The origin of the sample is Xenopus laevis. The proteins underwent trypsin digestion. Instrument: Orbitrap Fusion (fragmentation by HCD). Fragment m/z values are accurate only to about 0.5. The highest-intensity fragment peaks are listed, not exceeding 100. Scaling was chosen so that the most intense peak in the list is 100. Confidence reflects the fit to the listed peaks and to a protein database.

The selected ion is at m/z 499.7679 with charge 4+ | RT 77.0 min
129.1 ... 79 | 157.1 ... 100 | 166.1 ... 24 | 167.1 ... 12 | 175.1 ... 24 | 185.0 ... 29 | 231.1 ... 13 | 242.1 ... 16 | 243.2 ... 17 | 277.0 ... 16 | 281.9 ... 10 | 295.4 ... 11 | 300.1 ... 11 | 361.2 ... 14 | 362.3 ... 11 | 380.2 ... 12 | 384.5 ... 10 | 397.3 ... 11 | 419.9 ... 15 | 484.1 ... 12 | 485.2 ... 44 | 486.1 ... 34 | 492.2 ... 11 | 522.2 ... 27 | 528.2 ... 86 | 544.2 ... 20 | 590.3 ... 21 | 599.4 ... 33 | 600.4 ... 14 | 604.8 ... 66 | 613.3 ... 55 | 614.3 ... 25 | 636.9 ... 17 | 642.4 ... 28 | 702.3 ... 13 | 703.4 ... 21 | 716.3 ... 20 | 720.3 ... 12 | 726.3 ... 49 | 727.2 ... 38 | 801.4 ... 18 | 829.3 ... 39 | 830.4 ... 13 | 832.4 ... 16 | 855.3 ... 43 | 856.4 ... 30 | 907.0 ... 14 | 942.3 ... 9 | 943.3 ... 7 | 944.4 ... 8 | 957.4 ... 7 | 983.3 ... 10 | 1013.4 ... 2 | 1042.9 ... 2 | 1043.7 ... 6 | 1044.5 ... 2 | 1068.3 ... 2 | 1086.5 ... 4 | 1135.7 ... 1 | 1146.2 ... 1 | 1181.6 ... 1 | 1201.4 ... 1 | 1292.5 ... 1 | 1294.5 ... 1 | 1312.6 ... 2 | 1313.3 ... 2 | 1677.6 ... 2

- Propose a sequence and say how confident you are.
  ALDDIRESIKELQFYR
Assignment confidence: 0.99

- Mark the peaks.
  157.1 a2+
175.1 y1+
185.0 b2+
243.2 y3++
300.1 b3+
485.2 y3+
492.2 y7++
528.2 b5+
604.8 y14+++
613.3 y4+
614.3 y4+ 13C
642.4 y15+++
726.3 y5+
855.3 y6+
983.3 y7+
1013.4 b9+
1312.6 y10+

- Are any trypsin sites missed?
  After R6 and K10; 2 in total.

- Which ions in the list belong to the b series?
  b2, b3, b5 and b9.

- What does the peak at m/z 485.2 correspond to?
  It is y3+ at m/z 485.2: the last 3 residues (FYR), charge 1+.